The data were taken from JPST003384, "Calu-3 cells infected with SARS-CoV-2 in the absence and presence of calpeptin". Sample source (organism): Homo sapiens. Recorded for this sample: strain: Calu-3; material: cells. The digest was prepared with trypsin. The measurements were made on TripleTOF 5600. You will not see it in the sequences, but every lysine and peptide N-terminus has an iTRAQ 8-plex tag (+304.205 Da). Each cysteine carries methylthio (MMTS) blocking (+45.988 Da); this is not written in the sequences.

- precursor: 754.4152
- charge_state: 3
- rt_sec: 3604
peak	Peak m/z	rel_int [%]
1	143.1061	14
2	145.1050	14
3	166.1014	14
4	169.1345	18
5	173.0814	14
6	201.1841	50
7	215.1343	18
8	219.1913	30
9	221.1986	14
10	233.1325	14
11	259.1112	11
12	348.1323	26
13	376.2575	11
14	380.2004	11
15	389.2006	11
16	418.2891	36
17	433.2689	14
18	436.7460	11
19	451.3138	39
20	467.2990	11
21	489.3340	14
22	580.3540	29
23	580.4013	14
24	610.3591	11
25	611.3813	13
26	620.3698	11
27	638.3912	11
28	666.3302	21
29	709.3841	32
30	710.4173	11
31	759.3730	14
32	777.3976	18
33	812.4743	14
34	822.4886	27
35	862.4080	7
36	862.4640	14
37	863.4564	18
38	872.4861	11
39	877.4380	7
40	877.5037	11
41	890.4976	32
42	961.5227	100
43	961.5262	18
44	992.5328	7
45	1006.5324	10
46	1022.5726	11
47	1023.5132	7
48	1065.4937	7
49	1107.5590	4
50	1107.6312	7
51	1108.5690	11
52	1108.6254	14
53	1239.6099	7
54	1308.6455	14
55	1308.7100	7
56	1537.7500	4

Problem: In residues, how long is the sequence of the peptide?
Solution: Number of residues: 15.

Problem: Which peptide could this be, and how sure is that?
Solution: QGADTLAFMSLLEEK - very strong

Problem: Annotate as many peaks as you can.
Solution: b1 at 433.27; y1 at 451.31; y2 at 580.35; b5 at 777.40; y4 at 822.49; b6-H2O at 872.49; b6 at 890.50; b7 at 961.53; b8 at 1108.57; b9 at 1239.61; b10-H2O at 1308.65

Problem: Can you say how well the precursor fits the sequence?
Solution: The error is +0.1 ppm relative to the theoretical m/z of 754.4151.

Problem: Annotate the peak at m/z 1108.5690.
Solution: The peak at m/z 1108.5690 is assigned to b8, which represents the first 8 residues (QGADTLAF), charge 1+.

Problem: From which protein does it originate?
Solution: Metaxin-1 (MTX1, Q13505), residues 238 to 252.